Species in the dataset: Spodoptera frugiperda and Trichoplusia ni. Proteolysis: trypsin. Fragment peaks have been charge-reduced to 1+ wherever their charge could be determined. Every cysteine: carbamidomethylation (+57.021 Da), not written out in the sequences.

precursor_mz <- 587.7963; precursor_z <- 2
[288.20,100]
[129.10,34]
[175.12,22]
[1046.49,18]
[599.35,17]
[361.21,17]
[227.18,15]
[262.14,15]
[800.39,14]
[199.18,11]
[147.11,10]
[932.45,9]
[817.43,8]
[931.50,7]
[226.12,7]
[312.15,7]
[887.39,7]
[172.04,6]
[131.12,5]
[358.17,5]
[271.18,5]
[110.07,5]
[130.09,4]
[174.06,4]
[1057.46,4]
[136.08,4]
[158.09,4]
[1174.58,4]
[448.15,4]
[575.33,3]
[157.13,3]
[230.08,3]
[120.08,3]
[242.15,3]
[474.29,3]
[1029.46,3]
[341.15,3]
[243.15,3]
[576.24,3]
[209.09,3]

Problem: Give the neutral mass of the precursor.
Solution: 1173.578 Da. Working: subtract the proton mass 1.00728 from the m/z, then multiply by 2.

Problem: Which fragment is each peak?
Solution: 175.12 is y1, 288.20 is y2, 599.35 is y5, 817.43 is y6, 932.45 is y7, 1046.49 is y8, 243.15 is b2, 358.17 is b3, 576.24 is b4, 887.39 is b7, 158.09 is y1-17, 271.18 is y2-17, 800.39 is y6-17, 1029.46 is y8-17, 226.12 is b2-17, 341.15 is b3-17, 1174.58 is p, 230.08 is int(ND), 312.15 is int(PVD), 448.15 is int(NDW[+31.9898])

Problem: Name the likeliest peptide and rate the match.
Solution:
1. KNDW[+31.9898]PVDIR	90%

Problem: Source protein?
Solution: Aconitate hydratase, mitochondrial (LOC118264042, A0A9R0CX38, Spodoptera frugiperda), residues 376 to 384 (shared; other genes: 2).

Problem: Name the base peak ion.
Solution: The peak at m/z 288.20 is assigned to y2, which represents the last 2 residues (IR), charge 1+.

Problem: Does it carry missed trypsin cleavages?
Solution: 1; cleavage was missed after K1.

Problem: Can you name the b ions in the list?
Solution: b2, b3, b4 and b7.